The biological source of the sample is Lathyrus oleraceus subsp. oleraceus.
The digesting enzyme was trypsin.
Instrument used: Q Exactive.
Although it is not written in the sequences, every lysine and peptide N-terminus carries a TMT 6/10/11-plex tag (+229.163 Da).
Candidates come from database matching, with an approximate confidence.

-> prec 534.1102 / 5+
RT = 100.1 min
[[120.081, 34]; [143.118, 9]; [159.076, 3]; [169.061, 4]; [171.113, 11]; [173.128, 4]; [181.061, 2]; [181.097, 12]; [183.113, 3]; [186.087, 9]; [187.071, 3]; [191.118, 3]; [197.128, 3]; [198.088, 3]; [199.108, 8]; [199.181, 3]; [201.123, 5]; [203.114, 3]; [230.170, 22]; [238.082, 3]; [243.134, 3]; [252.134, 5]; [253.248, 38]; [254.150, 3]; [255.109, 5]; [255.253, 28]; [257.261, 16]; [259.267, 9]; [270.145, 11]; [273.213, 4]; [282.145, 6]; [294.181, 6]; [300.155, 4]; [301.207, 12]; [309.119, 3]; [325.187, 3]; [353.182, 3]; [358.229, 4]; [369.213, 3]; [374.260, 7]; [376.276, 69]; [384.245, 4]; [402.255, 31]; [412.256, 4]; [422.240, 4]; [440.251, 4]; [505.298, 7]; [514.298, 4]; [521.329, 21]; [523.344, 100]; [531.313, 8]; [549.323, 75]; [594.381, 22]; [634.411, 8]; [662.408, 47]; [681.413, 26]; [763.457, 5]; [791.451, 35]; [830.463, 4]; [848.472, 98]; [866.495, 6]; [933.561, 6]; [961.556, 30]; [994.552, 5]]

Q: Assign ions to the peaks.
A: y1 = 376.276, y2 = 523.344, y3 = 594.381, y4 = 681.413, y6 = 866.495, y8 = 994.552, b1 = 301.207, b2 = 402.255, b3 = 549.323, b4 = 662.408, b5 = 791.451, b6 = 848.472, b7 = 961.556, b2-H2O = 384.245, b3-H2O = 531.313, b6-H2O = 830.463, a1 = 273.213, a2 = 374.260, a3 = 521.329, a4 = 634.411, a5 = 763.457, a7 = 933.561, internal-GI-CO = 143.118, internal-SA = 159.076, internal-EG-H2O = 169.061, internal-GI = 171.113, internal-IS-CO = 173.128, internal-PT-H2O = 181.097, internal-IS-H2O = 183.113, internal-GQ = 186.087, internal-EG = 187.071, internal-PT = 199.108, internal-IS = 201.123, internal-LE = 243.134, internal-LEG-H2O = 282.145, internal-LEG = 300.155, internal-PTLG = 369.213, internal-PTLGA = 440.251, F immonium = 120.081, intact tag = 230.170

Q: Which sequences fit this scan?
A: ATFLEGIISSLPTLGAGQSAFK
Est. probability: 99%

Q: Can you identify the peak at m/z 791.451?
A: m/z 791.451 is assigned as b5, that is, the first 5 residues (ATFLE), charge 1+.

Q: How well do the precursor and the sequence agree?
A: Theoretical m/z 534.1092; mass error +1.9 ppm.

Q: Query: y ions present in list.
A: y1, y2, y3, y4, y6 and y8.